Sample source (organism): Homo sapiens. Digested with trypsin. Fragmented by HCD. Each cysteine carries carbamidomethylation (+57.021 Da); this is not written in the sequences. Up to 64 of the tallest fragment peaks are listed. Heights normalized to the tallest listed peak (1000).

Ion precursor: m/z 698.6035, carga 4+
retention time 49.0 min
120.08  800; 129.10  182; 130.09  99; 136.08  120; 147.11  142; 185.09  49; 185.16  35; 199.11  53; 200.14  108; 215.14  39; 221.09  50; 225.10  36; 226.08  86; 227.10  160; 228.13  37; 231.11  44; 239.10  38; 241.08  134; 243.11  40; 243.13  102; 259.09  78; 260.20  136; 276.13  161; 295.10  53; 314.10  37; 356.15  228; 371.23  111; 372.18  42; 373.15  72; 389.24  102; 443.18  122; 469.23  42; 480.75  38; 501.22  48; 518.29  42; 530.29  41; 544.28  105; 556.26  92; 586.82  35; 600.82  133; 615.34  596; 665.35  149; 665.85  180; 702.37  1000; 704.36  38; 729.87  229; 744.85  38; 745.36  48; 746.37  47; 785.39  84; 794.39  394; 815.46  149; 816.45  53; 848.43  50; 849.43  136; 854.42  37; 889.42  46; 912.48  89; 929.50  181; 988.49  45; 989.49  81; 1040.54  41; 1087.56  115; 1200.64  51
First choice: VDKDRQM[Oxidation]VVLEEEFQNISPEELK
Estimated confidence: 99%
Error: +3.7 ppm
Share of listed intensity explained: 83%
Protein match: Glia maturation factor gamma (GMFG, O60234)
Species: Homo sapiens
Neutral mass: 2790.385 Da
Fragment matches:
147.11 → y1 +K
260.20 → y2 +L
389.24 → y3 +E
615.34 → y5 +PE
702.37 → y6 +S
815.46 → y7 +I
929.50 → y8 +N
889.42 → b7
988.49 → b8 +V
1087.56 → b9 +V
544.28 → b9 2+
1200.64 → b10 +L
600.82 → b10 2+
665.35 → b11 2+ +E
729.87 → b12 2+ +E
794.39 → b13 2+ +E
129.10 → y1-H2O
130.09 → y1-NH3
371.23 → y3-H2O
912.48 → y8-NH3
785.39 → b13-H2O 2+
185.09 → internal SP
199.11 → internal PE-CO
200.14 → internal NI-CO
215.14 → internal LE-CO
227.10 → internal PE
228.13 → internal NI
241.08 → internal EE-H2O
243.11 → internal QN
243.13 → internal LE
259.09 → internal EE
276.13 → internal FQ
356.15 → internal PEE
372.18 → internal LEE
443.18 → internal SPEE
469.23 → internal PEEL
501.22 → internal LEEE
120.08 → imm(F)
665.85 → b11 2+ iso1